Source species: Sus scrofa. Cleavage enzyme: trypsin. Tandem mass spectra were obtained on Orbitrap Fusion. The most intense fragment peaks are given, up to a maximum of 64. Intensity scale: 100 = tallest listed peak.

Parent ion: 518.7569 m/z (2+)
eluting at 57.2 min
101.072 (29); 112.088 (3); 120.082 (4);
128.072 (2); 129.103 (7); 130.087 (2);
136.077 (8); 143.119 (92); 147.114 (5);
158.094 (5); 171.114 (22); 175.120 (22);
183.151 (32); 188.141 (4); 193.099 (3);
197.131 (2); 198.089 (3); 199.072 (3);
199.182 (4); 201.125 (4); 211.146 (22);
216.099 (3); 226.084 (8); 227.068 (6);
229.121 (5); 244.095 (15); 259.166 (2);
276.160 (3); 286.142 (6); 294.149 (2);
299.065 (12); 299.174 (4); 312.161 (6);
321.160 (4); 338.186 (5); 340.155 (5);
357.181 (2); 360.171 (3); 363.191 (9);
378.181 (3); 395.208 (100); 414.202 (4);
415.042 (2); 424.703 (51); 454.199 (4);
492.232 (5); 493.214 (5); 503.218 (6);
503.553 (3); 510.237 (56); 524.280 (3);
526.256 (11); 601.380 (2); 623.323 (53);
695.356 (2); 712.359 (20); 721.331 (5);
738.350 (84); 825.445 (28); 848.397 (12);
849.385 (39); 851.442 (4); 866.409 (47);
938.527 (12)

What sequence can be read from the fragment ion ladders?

A precursor at m/z 518.7569 with charge 2+ means a neutral mass of 1035.499 Da.

y series read C-terminus first; origin at water plus a proton (19.018):
y1 175.120: +156.102 = R
y2 338.186: +163.066 = Y
y3 395.208: +57.022 = G
y4 510.237: +115.029 = D
y5 623.323: +113.086 = L/I
y6 738.350: +115.027 = D
y7 866.409: +128.059 = Q
What remains between the final y ion and the whole peptide (MH+)? 170.10 = a gap consistent with A + V, or G + L/I

b series read N-terminus first; origin at a proton (1.007):
b2 171.114: +170.107 = a gap consistent with A + V, or G + L/I
b3 299.174: +128.060 = Q
b4 414.202: +115.028 = D

Result: [170.107]QDLDGYR, incomplete where a mass is shown. Mass does not tell L from I, so L stands for either.

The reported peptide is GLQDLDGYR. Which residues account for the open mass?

170.107: GL, 170.106 by calculation
The peptide's calculated mass is 1035.499 Da.

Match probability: 99%
Peak annotations:
mz,ion
395.208,y3
143.119,a2
738.350,y6
510.237,y4
623.323,y5
424.703,y7-H2O(2+)
866.409,y7
849.385,y7-NH3
101.072,Imm-Q
171.114,b2
175.120,y1
244.095,internal QD
848.397,y7-H2O
136.077,Imm-Y
312.161,y5(2+)
286.142,internal LDG
338.186,y2
229.121,internal DL
493.214,y4-NH3
158.094,y1-NH3
299.174,b3
414.202,b4
201.125,internal DL-CO
321.160,y2-NH3
378.181,y3-NH3
216.099,internal QD-CO
112.088,Imm-R-NH3
357.181,internal LQD